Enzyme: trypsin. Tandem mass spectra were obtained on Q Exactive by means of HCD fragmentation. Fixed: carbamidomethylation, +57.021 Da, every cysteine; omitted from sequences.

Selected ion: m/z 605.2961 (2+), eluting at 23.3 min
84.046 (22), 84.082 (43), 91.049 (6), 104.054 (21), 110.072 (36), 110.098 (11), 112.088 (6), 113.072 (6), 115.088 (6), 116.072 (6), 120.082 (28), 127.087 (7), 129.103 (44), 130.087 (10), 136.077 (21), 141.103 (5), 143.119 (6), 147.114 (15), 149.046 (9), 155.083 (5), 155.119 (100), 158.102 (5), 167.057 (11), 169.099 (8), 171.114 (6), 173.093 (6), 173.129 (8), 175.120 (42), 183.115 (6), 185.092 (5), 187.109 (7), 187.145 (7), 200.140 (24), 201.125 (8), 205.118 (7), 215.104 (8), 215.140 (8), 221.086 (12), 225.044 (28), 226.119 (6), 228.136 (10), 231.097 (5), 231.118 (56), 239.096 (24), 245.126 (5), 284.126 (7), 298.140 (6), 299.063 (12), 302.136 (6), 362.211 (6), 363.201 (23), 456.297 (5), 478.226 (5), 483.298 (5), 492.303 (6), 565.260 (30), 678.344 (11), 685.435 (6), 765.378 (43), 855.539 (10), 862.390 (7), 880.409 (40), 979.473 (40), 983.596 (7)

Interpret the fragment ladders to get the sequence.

The precursor has m/z 605.2961 and charge 2+, which gives a neutral mass of 1208.578 Da.

From the C-terminus, the y series, with water plus one proton (19.018) as its origin:
y1 175.120: +156.102 = R
y3 363.201: +188.081 = possibly G + M, or S + T
y4 478.226: +115.025 = D
y5 565.260: +87.034 = S
y6 678.344: +113.084 = L/I
y7 765.378: +87.034 = S
y8 880.409: +115.031 = D
y9 979.473: +99.064 = V
End of the y ladder to MH+: 230.11 = possibly M + V

Together the steps give [230.11]VDSLSD[188.081]R, with each open stretch written as its mass. Mass does not tell L from I, so L stands for either.

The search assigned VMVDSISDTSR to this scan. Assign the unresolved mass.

VM accounts for the 230.11 gap (calc. 230.109).
TS accounts for the 188.081 gap (calc. 188.080).
Its calculated mass is 1208.571 Da, and the precursor gives 1208.578.

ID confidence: high
Peak labels: {"M immonium": 104.054, "R-NH3 immonium": 112.088, "y1+": 175.120, "b2+": 231.118, "y2-NH3+": 245.126, "internal-VDS-H2O": 284.126, "internal-VDS": 302.136, "y3+": 363.201, "y4+": 478.226, "y5+": 565.260, "y6+": 678.344, "y7+": 765.378, "y8-H2O+": 862.390, "y8+": 880.409, "y9+": 979.473}